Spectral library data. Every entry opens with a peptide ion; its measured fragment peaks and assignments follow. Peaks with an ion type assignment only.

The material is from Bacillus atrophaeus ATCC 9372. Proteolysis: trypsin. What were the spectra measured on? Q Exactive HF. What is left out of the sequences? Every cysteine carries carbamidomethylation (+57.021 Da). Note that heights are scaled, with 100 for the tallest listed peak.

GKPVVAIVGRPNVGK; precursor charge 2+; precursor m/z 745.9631
653.401, 100.0 (y13^2)
1010.612, 86.7 (y10)
727.430, 71.5 (y7)
1109.677, 66.0 (y11)
826.490, 55.0 (y8)
939.579, 54.8 (y9)
197.128, 47.4 (int(PV))
296.195, 33.3 (int(PVV))
129.102, 30.9 (y1-18)
367.234, 24.6 (int(PVVA))
169.134, 23.2 (int(PV-28))
1306.801, 20.1 (y13 isotope)
481.312, 19.6 (b5)
1305.796, 18.9 (y13)
186.124, 16.8 (b2)
555.343, 16.6 (y11^2)
365.218, 16.2 (b4-17)
382.243, 15.3 (b4)
147.112, 14.4 (y1)
Assignment confidence: secure

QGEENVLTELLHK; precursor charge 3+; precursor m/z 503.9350
740.430, 100.0 (y6)
853.514, 45.7 (y7)
540.207, 44.9 (b5-18)
640.257, 43.0 (b6-17)
284.171, 35.1 (y2)
639.380, 29.9 (y5)
639.266, 27.6 (b6-18)
110.071, 27.3 (imm. H)
266.160, 25.4 (y2-18)
147.112, 23.7 (y1)
129.102, 22.8 (y1-18)
541.191, 22.1 (b5-17)
510.337, 21.7 (y4)
169.060, 19.1 (b2-17)
558.213, 18.9 (b5)
370.715, 17.4 (y6^2)
397.254, 15.4 (y3)
657.275, 13.3 (b6)
427.262, 12.4 (y7^2)
835.500, 12.3 (y7-18)
426.157, 11.1 (b4-18)
130.086, 10.2 (y1-17)
Assignment confidence: secure

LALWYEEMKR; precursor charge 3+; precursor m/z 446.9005
855.401, 100.0 (y6)
157.133, 66.6 (a2)
159.091, 55.4 (imm. W)
692.338, 49.8 (y5)
185.128, 35.4 (b2)
521.243, 27.9 (y7^2)
563.295, 23.9 (y4)
1041.480, 23.7 (y7)
272.175, 22.4 (int(LW-28))
175.119, 19.5 (y1)
300.170, 16.7 (int(LW))
512.730, 16.2 (y7-17^2)
428.203, 15.4 (y6^2)
322.154, 15.0 (int(WY-28))
136.075, 14.3 (imm. Y)
577.787, 10.3 (y8^2)
434.254, 10.1 (y3)
613.301, 6.9 (y9^2)
303.213, 5.7 (y2)
265.118, 4.8 (int(YE-28))
350.150, 4.2 (int(WY))
371.208, 3.7 (int(ALW))
293.115, 3.5 (int(YE))
838.372, 3.4 (y6-17)
675.315, 2.8 (y5-17)
674.324, 2.7 (y5-18)
Assignment confidence: secure

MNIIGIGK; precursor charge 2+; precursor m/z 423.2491
104.053, 100.0 (imm. M)
374.238, 54.8 (y4)
246.090, 50.0 (b2)
86.097, 49.9 (imm. L/I)
204.134, 42.6 (y2)
487.324, 29.2 (y5)
129.102, 21.2 (y1-18)
600.402, 17.4 (y6)
147.112, 15.3 (y1)
84.081, 13.9 (imm. K-17)
359.172, 10.4 (b3)
229.063, 10.4 (b2-17)
186.123, 10.2 (y2-18)
714.439, 9.4 (y7)
244.164, 8.8 (y5^2)
284.195, 8.7 (int(IIG))
398.237, 8.5 (int(NIIG))
200.138, 7.0 (int(NI-28))
317.217, 7.0 (y3)
130.086, 6.9 (y1-17)
228.132, 5.6 (int(NI))
341.217, 5.0 (int(NII))
218.094, 3.0 (a2)
Assignment confidence: secure